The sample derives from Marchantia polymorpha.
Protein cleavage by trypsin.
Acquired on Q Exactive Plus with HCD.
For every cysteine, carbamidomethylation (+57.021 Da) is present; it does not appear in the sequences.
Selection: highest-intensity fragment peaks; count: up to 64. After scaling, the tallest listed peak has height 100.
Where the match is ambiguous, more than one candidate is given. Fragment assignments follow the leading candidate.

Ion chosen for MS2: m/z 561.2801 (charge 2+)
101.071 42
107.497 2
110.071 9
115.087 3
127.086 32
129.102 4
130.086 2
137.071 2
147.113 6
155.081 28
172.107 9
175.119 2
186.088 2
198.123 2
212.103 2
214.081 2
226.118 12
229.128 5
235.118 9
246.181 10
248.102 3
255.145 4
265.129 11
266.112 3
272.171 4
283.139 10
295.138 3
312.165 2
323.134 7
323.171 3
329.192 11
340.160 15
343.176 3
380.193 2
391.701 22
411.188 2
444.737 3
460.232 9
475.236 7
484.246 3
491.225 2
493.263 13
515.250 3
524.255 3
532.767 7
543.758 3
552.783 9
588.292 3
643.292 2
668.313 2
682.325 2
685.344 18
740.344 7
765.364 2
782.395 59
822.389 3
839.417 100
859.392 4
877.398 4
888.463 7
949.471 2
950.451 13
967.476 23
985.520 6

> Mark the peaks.
* 175.119 = y1
* 272.171 = y2
* 329.192 = y3
* 460.232 = y4
* 588.292 = y5
* 685.344 = y6
* 343.176 = y6++
* 782.395 = y7
* 391.701 = y7++
* 839.417 = y8
* 967.476 = y9
* 484.246 = y9++
* 532.767 = y10++
* 155.081 = b2
* 283.139 = b3
* 340.160 = b4
* 312.165 = y3-NH3
* 668.313 = y6-NH3
* 765.364 = y7-NH3
* 822.389 = y8-NH3
* 950.451 = y9-NH3
* 524.255 = y10-NH3++
* 137.071 = b2-H2O
* 265.129 = b3-H2O
* 266.112 = b3-NH3
* 323.134 = b4-NH3
* 127.086 = a2
* 255.145 = a3
* 186.088 = int QG
* 198.123 = int PQ-CO
* 226.118 = int PQ
* 323.171 = int PPQ
* 380.193 = int PQGP
* 101.071 = immonium Q

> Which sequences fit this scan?
1. GPQGPPQMGPR, probability 99%

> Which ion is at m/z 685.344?
m/z: 685.344 | Ion: y6 | Description: the last 6 residues (PQMGPR), charge 1+

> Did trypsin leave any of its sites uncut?
No.

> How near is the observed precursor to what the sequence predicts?
+0.8 ppm, based on a calculated m/z of 561.2797.

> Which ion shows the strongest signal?
What appears at m/z 839.417 is y8, namely the last 8 residues (GPPQMGPR), charge 1+.